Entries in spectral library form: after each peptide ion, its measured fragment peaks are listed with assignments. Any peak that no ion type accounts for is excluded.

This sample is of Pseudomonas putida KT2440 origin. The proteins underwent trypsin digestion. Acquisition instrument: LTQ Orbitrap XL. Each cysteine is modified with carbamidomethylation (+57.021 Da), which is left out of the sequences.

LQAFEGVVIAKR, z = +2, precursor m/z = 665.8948
175.119 (18) = y1
225.123 (25) = b2-NH3
242.150 (94) = b2
313.186 (44) = b3
374.250 (6) = y3
487.334 (5) = y4
545.323 (10) = y10²⁺
586.403 (22) = y5
600.841 (13) = y11-NH3²⁺
742.492 (47) = y7
871.534 (44) = y8
1018.603 (41) = y9
1089.642 (100) = y10
Estimated probability: 0.99